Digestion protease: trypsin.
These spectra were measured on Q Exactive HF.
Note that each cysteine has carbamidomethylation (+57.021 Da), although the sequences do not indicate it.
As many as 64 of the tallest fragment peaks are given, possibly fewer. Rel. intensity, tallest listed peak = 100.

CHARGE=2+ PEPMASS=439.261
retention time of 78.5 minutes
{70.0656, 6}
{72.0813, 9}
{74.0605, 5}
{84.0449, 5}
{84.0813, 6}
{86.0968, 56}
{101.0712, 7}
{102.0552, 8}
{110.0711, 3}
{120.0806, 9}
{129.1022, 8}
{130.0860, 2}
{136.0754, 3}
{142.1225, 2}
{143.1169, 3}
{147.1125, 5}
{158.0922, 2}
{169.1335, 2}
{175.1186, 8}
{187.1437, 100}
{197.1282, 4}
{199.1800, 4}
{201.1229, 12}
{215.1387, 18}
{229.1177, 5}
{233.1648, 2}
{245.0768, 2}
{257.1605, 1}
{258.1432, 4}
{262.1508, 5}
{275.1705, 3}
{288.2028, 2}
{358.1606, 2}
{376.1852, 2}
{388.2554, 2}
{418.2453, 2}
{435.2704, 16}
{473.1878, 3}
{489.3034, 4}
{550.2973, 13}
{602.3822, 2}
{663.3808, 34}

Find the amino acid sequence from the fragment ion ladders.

For the precursor at m/z 439.261 in charge state 2+, the neutral mass is 876.507 Da.

From a start of water plus a proton (19.018), the y ions read from the C-terminal end:
y1 175.1186: +156.1008 = R
y2 288.2028: +113.0842 = L/I
y3 435.2704: +147.0676 = F
y4 550.2973: +115.0269 = D
y5 663.3808: +113.0835 = L/I
Intact peptide (MH+) less the final y ion: 214.13 = a gap consistent with L/I + T

Putting the steps together: <214.13>LDFLR. This is not a full sequence. Read L as L or I.

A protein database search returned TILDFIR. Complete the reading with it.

TI weighs 214.132, for the gap of 214.13.
Its calculated mass is 876.507 Da, and the precursor gives 876.507.

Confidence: almost certain, 99%
Peak labels: [(74.0605, "a1"), (86.0968, "immonium L/I"), (120.0806, "immonium F"), (158.0922, "y1-NH3"), (175.1186, "y1"), (187.1437, "a2"), (197.1282, "b2-H2O"), (215.1387, "b2"), (288.2028, "y2"), (376.1852, "LDF internal"), (418.2453, "y3-NH3"), (435.2704, "y3"), (550.2973, "y4"), (663.3808, "y5")]
Likely also present: DLEDLELTIQK (3+), giving y1 147.1125, b2 229.1177, y2 275.1705, b3 358.1606, y3 388.2554, b4 473.1878, y4 489.3034, y5 602.3822